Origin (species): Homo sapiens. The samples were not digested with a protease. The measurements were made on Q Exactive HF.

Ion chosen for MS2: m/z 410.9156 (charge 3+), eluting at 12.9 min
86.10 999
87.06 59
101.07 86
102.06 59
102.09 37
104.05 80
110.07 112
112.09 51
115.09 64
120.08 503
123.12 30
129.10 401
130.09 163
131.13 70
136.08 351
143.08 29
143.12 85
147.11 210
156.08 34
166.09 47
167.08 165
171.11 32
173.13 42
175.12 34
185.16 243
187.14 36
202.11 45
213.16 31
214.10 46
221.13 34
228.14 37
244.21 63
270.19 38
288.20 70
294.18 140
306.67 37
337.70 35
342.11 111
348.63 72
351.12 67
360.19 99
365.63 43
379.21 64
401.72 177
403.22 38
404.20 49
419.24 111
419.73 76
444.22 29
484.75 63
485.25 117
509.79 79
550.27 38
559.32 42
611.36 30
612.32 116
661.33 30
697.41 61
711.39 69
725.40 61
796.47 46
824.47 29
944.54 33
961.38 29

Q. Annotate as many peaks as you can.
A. 86.10 (Imm-L/I); 87.06 (Imm-N); 101.07 (Imm-Q); 112.09 (Imm-R-NH3); 120.08 (Imm-F); 129.10 (y(1)-H2O+); 130.09 (y(1)-NH3+); 147.11 (y(1)+); 185.16 (a(2)+); 213.16 (b(2)+); 294.18 (y(2)+); 509.79 (y(8)++); 559.32 (y(9)++); 611.36 (b(5)+); 796.47 (a(7)+); 824.47 (b(7)+)

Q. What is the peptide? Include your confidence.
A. LVQRNVNIFK, 99%